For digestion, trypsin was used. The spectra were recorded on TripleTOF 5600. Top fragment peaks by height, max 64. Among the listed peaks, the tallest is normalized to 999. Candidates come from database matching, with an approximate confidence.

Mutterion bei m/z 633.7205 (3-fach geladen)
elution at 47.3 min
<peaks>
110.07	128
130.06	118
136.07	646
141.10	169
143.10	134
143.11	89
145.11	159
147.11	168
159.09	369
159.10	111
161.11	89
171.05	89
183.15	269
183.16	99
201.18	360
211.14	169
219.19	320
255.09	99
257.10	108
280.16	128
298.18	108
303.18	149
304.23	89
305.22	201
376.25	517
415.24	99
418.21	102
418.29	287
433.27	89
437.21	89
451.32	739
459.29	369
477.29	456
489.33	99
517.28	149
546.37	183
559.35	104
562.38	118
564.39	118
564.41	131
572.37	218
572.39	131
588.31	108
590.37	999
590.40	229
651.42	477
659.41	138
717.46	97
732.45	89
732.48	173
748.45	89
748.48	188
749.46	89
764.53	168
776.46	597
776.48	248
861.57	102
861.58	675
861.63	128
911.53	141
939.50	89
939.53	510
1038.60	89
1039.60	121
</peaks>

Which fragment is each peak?
ion	m/z
y1	451.32
y2	564.41
y3	651.42
y4	764.53
y5	861.57
b1	376.25
b2	477.29
b3	590.37
b4	776.46
b5	939.53
b6	1038.60
b2-H2O	459.29
b3-H2O	572.37
a3	562.38
a5	911.53
int. PL-CO	183.15
int. PL	211.14
imm. Y	136.07

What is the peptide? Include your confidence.
[+304.2054]-ATLWYVPLSLK[+304.2054] - 99%

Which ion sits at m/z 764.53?
Ion: y4. m/z: 764.53. Corresponds to the last 4 residues (LSLK), charge 1+.

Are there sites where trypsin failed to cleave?
Zero missed sites.

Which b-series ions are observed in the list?
b1, b2, b3, b4, b5 and b6.